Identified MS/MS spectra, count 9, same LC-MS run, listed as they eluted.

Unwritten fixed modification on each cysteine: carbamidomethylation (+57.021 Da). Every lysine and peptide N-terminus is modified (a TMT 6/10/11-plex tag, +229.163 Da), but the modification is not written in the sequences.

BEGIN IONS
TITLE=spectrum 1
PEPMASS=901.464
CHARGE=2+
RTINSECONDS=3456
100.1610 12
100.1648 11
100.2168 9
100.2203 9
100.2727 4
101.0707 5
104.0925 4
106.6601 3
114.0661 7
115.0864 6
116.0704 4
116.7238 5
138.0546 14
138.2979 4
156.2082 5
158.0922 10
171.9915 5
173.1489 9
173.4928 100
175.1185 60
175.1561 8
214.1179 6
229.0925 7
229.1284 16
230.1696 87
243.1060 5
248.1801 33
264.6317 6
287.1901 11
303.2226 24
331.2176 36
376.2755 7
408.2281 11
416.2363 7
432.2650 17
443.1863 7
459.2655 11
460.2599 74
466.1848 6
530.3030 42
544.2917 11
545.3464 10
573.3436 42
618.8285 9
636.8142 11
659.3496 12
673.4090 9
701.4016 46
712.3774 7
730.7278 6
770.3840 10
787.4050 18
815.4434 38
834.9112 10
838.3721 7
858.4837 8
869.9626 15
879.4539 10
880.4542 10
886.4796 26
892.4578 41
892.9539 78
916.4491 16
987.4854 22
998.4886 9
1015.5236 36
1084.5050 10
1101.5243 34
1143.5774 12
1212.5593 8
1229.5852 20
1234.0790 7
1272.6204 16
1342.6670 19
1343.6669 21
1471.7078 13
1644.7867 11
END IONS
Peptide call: TELQNAEQEAGGVAR
Chance of being right: 99%
Calculated monoisotopic mass: 1800.9169 Da
Share of listed intensity explained: 70%
Fragment matches: Imm-Q at 101.0707 | y1-NH3 at 158.0922 | y1 at 175.1185 | internal-GGV at 214.1179 | y2-NH3 at 229.1284 | whole tag at 230.1696 | internal-QN at 243.1060 | a1 at 303.2226 | b1 at 331.2176 | a2 at 432.2650 | internal-QNAE at 443.1863 | y5 at 459.2655 | b2 at 460.2599 | y6 at 530.3030 | a3 at 545.3464 | b3 at 573.3436 | y7 at 659.3496 | a4 at 673.4090 | b4 at 701.4016 | y8-NH3 at 770.3840 | y8 at 787.4050 | b5 at 815.4434 | a6 at 858.4837 | b6 at 886.4796 | prec-H2O^2+ at 892.4578 | prec-NH3^2+ at 892.9539 | y9 at 916.4491 | y10 at 987.4854 | b7-NH3 at 998.4886 | b7 at 1015.5236 | y11-NH3 at 1084.5050 | y11 at 1101.5243 | b8 at 1143.5774 | y12-NH3 at 1212.5593 | y12 at 1229.5852 | b9 at 1272.6204 | y13 at 1342.6670 | b10 at 1343.6669 | y14 at 1471.7078

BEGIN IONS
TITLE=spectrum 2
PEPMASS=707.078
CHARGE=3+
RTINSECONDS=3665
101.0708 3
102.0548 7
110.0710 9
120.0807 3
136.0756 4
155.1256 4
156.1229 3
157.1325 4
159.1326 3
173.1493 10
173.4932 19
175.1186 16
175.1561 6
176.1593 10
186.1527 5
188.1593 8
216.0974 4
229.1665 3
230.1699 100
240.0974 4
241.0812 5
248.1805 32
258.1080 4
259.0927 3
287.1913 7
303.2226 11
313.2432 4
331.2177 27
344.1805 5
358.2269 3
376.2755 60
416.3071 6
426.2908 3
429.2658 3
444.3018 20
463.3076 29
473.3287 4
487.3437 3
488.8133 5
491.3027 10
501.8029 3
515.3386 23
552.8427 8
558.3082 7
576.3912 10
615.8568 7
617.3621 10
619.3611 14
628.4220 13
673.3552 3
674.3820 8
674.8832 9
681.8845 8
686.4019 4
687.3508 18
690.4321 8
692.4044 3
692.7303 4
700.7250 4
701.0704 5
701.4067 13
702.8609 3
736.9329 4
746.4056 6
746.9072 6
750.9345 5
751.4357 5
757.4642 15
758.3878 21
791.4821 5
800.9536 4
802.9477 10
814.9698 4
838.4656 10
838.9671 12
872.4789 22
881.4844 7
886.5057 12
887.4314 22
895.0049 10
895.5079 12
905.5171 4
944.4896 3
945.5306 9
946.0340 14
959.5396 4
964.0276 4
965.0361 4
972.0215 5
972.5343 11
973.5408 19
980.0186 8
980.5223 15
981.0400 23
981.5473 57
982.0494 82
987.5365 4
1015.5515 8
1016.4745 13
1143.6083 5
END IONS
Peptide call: TLALEEEQKQDK
Chance of being right: 99%
Calculated monoisotopic mass: 2118.2141 Da
Share of listed intensity explained: 43%
Fragment matches: Imm-Q at 101.0708 | Imm-E at 102.0548 | whole tag at 230.1699 | a1 at 303.2226 | b1 at 331.2177 | y1 at 376.2755 | a2 at 416.3071 | b2-H2O at 426.2908 | b2 at 444.3018 | a3 at 487.3437 | y4^2+ at 488.8133 | y2 at 491.3027 | b3 at 515.3386 | y5^2+ at 552.8427 | y6^2+ at 617.3621 | y3 at 619.3611 | b4 at 628.4220 | y7^2+ at 681.8845 | prec-H2O^3+ at 701.0704 | prec-NH3^3+ at 701.4067 | y8^2+ at 746.4056 | y8^2+ isotope at 746.9072 | b9^2+ at 750.9345 | b9^2+ isotope at 751.4357 | b5 at 757.4642 | y9^2+ at 802.9477 | b10^2+ at 814.9698 | y10^2+ at 838.4656 | y10^2+ isotope at 838.9671 | b11^2+ at 872.4789 | b6 at 886.5057 | y11^2+ at 895.0049 | y11^2+ isotope at 895.5079 | b7 at 1015.5515 | b8 at 1143.6083
Looks chimeric with: QAEEAEEQANTNLSK/3 at m/z 707.37, with b2 at 429.2658 | y2 at 463.3076 | b3 at 558.3082 | y3 at 576.3912 | b4 at 687.3508 | y4 at 690.4321 | b5 at 758.3878 | y5 at 791.4821 | b6 at 887.4314 | b7 at 1016.4745

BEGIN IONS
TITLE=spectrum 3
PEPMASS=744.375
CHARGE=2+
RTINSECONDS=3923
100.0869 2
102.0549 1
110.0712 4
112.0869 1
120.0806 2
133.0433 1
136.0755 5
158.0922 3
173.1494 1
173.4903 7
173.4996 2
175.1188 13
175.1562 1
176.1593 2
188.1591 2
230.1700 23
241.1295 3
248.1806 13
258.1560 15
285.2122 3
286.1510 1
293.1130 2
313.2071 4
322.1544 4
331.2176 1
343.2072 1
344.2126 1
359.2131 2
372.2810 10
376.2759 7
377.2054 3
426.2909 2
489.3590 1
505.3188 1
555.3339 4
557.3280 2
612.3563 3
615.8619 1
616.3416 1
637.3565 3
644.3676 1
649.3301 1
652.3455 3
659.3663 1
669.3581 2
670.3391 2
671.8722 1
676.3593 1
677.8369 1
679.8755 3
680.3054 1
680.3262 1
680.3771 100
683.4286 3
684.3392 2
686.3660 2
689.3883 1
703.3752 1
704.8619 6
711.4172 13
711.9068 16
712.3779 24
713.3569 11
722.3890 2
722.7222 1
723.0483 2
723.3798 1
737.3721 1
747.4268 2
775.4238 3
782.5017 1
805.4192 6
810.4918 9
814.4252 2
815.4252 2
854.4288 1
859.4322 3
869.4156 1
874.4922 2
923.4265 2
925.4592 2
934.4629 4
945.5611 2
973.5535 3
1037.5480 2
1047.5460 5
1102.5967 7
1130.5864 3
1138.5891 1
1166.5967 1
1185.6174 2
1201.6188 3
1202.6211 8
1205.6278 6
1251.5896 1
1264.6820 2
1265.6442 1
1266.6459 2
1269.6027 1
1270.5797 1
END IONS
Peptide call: M(ox)IEGVVYEM(ox)R
Chance of being right: 90%
Calculated monoisotopic mass: 1486.7363 Da
Share of listed intensity explained: 33%
Fragment matches: Imm-E at 102.0549 | Imm-R-NH3 at 112.0869 | Imm-Y at 136.0755 | y1-NH3 at 158.0922 | y1 at 175.1188 | whole tag at 230.1700 | y2-CH4SO at 258.1560 | y2 at 322.1544 | b1 at 377.2054 | b2-CH4SO at 426.2909 | b3-CH4SO at 555.3339 | b4-CH4SO at 612.3563 | y5-CH4SO at 649.3301 | b4 at 676.3593 | prec-CH4SO^2+ at 712.3779 | a5 at 747.4268 | b5 at 775.4238 | y7-CH4SO at 805.4192 | b6-CH4SO at 810.4918 | y7 at 869.4156 | b6 at 874.4922 | y8-CH4SO at 934.4629 | b7-CH4SO at 973.5535 | b7 at 1037.5480 | y9-CH4SO at 1047.5460 | b8-CH4SO at 1102.5967 | b8 at 1166.5967

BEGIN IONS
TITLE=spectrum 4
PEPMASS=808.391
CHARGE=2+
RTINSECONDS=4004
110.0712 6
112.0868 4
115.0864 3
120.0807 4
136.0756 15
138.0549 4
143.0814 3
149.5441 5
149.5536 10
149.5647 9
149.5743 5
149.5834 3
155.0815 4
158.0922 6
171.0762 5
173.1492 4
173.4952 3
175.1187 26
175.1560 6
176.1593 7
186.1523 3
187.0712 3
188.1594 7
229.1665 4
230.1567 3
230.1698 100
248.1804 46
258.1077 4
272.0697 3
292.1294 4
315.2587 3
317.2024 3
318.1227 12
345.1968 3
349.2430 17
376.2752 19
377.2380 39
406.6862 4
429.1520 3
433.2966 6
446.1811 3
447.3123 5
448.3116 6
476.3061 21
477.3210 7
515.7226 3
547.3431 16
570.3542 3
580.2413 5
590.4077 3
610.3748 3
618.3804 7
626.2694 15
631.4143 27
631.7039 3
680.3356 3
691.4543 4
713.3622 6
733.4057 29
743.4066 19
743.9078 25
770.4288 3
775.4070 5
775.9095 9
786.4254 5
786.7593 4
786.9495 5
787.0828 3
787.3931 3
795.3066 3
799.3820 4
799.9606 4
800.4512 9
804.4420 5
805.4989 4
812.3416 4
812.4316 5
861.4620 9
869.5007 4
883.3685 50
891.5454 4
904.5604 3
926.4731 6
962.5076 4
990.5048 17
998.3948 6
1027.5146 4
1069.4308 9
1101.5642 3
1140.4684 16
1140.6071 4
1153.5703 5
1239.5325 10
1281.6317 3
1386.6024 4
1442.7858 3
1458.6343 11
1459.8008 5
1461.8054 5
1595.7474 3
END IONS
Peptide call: FVAADAGEYQCR
Chance of being right: 99%
Calculated monoisotopic mass: 1614.7663 Da
Share of listed intensity explained: 54%
Fragment matches: Imm-R-NH3 at 112.0868 | internal-AA-CO at 115.0864 | Imm-F at 120.0807 | Imm-Y at 136.0756 | internal-AA at 143.0814 | y1-NH3 at 158.0922 | y1 at 175.1187 | internal-AD at 187.0712 | whole tag at 230.1698 | internal-AAD at 258.1077 | internal-YQ at 292.1294 | y2-NH3 at 318.1227 | a1 at 349.2430 | b1 at 377.2380 | y3-NH3 at 446.1811 | a2 at 448.3116 | b2 at 476.3061 | b3 at 547.3431 | b4 at 618.3804 | y4 at 626.2694 | b5 at 733.4057 | b6-H2O at 786.4254 | y6-NH3 at 795.3066 | prec-H2O^2+ at 799.3820 | b6 at 804.4420 | b7 at 861.4620 | y7 at 883.3685 | a8 at 962.5076 | b8 at 990.5048 | y8 at 998.3948 | y9 at 1069.4308 | y10 at 1140.4684 | b9 at 1153.5703 | y11 at 1239.5325 | b10 at 1281.6317

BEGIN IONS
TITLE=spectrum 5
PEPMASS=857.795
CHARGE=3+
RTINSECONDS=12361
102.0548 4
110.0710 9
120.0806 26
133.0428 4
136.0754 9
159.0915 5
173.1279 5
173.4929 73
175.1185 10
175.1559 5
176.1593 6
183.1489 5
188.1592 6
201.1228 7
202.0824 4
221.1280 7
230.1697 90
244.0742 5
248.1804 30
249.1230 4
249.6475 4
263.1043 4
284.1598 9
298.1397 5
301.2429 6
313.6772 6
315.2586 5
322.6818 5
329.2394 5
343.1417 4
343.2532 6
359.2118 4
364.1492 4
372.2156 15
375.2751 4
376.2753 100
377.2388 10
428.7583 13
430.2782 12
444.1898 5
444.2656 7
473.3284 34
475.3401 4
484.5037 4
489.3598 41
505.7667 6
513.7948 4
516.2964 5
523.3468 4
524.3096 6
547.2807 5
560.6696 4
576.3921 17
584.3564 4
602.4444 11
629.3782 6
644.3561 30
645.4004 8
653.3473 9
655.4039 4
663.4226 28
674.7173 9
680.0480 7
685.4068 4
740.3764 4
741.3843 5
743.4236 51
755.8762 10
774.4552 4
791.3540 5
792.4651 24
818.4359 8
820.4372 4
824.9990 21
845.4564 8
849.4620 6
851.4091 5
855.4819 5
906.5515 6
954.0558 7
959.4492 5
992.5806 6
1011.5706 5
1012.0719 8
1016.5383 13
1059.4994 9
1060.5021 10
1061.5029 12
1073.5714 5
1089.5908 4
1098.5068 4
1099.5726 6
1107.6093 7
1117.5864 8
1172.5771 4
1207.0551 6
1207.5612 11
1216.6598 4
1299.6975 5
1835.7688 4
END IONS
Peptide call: GQTQVLCTVTFDSLESSIK
Chance of being right: 99%
Calculated monoisotopic mass: 2570.3667 Da
Share of listed intensity explained: 43%
Fragment matches: Imm-E at 102.0548 | Imm-F at 120.0806 | Imm-C(cam) at 133.0428 | whole tag at 230.1697 | internal-TFD at 364.1492 | y1 at 376.2753 | y2 at 489.3598 | b3 at 516.2964 | y3 at 576.3921 | b4 at 644.3561 | y4 at 663.4226 | b5 at 743.4236 | y5-H2O at 774.4552 | y5 at 792.4651 | y7 at 992.5806 | b7 at 1016.5383 | y8-H2O at 1089.5908 | b8-H2O at 1099.5726 | y8 at 1107.6093 | b8 at 1117.5864 | b9 at 1216.6598 | b10-H2O at 1299.6975

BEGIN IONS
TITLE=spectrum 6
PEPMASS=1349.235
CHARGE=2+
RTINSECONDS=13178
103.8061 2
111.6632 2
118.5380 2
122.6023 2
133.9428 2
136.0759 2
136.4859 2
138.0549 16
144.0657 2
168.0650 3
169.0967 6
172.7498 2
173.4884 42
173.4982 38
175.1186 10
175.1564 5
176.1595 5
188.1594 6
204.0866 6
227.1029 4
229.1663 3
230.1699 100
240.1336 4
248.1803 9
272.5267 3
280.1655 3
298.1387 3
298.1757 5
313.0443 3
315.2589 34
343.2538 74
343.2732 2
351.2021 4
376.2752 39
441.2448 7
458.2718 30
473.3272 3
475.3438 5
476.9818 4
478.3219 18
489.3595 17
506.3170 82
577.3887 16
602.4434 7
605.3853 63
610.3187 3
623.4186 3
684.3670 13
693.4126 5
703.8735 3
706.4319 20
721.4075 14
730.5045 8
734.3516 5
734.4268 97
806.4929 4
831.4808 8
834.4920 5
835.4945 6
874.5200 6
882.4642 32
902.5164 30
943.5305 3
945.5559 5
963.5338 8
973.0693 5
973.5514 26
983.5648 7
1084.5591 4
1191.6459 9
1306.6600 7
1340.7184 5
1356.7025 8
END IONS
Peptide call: LYVEPAAPLSAPTYIPTPEPVSR
Chance of being right: 99%
Calculated monoisotopic mass: 2696.4628 Da
Share of listed intensity explained: 68%
Fragment matches: Imm-Y at 136.0759 | internal-PA at 169.0967 | y1 at 175.1186 | internal-EP at 227.1029 | whole tag at 230.1699 | internal-PAA at 240.1336 | internal-PLS-H2O at 280.1655 | internal-EPA at 298.1387 | internal-PLS at 298.1757 | a1 at 315.2589 | b1 at 343.2538 | y4-NH3 at 441.2448 | y4 at 458.2718 | a2 at 478.3219 | b2 at 506.3170 | a3 at 577.3887 | b3 at 605.3853 | y6 at 684.3670 | a4 at 706.4319 | b4 at 734.4268 | b5 at 831.4808 | a6 at 874.5200 | y8 at 882.4642 | b6 at 902.5164 | a7 at 945.5559 | b7 at 973.5514 | prec-NH3^2+ at 1340.7184 | y12 at 1356.7025

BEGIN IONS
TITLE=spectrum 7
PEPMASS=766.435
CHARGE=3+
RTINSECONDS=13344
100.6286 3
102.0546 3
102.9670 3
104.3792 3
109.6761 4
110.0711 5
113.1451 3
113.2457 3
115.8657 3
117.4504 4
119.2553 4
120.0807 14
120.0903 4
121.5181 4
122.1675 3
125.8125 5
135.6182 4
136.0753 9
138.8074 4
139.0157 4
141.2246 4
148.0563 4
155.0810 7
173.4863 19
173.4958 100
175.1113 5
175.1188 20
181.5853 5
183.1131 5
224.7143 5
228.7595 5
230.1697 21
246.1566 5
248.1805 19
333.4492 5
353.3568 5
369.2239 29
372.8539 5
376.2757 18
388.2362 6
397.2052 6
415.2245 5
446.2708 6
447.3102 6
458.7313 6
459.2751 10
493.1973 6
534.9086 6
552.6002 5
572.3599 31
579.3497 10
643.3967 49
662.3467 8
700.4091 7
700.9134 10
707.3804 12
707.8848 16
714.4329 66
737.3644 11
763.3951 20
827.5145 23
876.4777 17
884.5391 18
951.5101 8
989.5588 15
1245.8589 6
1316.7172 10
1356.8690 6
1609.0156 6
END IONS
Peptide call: ASALAAIGPPTELLTSEVTAR
Chance of being right: 99%
Calculated monoisotopic mass: 2296.2841 Da
Share of listed intensity explained: 45%
Fragment matches: Imm-E at 102.0546 | y1 at 175.1188 | whole tag at 230.1697 | y2 at 246.1566 | b2 at 388.2362 | y4 at 446.2708 | b3 at 459.2751 | b4 at 572.3599 | b5 at 643.3967 | y6 at 662.3467 | y13^2+ at 707.3804 | y13^2+ isotope at 707.8848 | b6 at 714.4329 | y7 at 763.3951 | b7 at 827.5145 | y8 at 876.4777 | b8 at 884.5391 | y9 at 989.5588 | y12 at 1316.7172

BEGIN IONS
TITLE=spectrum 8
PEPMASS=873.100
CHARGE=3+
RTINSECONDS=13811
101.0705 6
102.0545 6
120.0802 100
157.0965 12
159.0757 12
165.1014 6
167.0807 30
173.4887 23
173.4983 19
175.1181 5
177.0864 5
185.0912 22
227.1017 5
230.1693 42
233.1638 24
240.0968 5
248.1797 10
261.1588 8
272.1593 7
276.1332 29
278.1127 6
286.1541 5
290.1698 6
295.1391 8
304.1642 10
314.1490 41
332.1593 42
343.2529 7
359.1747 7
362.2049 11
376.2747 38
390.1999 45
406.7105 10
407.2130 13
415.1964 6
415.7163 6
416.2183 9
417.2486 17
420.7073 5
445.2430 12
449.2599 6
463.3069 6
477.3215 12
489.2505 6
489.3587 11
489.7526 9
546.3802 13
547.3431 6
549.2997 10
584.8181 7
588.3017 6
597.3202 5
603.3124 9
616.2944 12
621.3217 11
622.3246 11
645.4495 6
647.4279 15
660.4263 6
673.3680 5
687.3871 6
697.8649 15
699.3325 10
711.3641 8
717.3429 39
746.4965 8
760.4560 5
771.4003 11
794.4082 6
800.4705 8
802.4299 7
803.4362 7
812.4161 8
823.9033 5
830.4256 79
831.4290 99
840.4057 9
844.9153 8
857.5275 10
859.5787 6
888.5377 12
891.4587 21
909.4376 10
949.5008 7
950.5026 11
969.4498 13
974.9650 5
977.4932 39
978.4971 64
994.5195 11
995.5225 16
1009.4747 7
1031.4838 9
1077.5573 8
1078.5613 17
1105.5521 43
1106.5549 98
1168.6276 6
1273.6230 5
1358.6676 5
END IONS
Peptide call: GYFNEELSEILSDPSDDTK
Chance of being right: 90%
Calculated monoisotopic mass: 2616.2849 Da
Share of listed intensity explained: 17%
Fragment matches: Imm-E at 102.0545 | Imm-F at 120.0802 | whole tag at 230.1693 | y1 at 376.2747 | y2 at 477.3215 | b3 at 597.3202 | b4 at 711.3641 | y5 at 794.4082 | a5 at 812.4161 | b5 at 840.4057 | y6 at 891.4587 | b6 at 969.4498
Looks chimeric with: QFAAIHAEAPEFM(ox)EMSVEQEILVTGIK/4 at m/z 873.96, with y2 at 489.3587 | y3 at 546.3802 | y4 at 647.4279 | y5 at 746.4965 | b5 at 760.4560 | y6 at 859.5787 | b9 at 1168.6276

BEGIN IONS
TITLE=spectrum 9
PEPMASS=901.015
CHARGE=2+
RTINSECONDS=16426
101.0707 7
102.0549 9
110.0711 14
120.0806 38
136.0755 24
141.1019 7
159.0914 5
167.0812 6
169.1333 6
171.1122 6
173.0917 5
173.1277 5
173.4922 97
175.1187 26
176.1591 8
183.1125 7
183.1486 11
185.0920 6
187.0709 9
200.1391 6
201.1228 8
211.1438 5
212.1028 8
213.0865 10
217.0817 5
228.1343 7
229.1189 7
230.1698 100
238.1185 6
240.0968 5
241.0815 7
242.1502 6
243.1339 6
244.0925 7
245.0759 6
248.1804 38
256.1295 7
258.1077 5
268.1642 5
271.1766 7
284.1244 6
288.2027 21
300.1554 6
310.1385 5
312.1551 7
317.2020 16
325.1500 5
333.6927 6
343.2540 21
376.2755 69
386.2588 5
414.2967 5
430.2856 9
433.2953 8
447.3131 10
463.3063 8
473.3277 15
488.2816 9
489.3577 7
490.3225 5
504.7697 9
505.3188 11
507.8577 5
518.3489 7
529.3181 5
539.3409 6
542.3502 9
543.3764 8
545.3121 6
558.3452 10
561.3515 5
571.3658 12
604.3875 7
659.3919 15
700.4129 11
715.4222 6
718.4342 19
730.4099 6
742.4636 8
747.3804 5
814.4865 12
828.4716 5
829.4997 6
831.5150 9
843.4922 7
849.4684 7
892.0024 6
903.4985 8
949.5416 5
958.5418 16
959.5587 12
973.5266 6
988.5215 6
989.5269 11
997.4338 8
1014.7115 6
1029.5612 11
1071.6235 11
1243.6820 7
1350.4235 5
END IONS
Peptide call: SLQTLGEIIEAELR
Chance of being right: 99%
Calculated monoisotopic mass: 1800.0196 Da
Share of listed intensity explained: 26%
Fragment matches: Imm-Q at 101.0707 | Imm-E at 102.0549 | y1 at 175.1187 | whole tag at 230.1698 | y2-NH3 at 271.1766 | y2 at 288.2027 | b1 at 317.2020 | b2 at 430.2856 | y4 at 488.2816 | b3 at 558.3452 | b4 at 659.3919 | y6 at 730.4099 | b6 at 829.4997 | y7 at 843.4922 | prec-H2O^2+ at 892.0024 | b7 at 958.5418 | y9 at 1029.5612 | b8 at 1071.6235 | y11 at 1243.6820

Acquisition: The sample analysed here came from Sus scrofa domesticus. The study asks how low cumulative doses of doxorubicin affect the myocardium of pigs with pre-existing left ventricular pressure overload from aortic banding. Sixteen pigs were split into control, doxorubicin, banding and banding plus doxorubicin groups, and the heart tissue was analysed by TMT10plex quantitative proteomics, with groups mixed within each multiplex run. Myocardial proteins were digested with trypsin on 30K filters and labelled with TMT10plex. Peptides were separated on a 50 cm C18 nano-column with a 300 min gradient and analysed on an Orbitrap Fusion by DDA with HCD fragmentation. The proteins underwent trypsin digestion. Instrument: Orbitrap Fusion (fragmentation by HCD).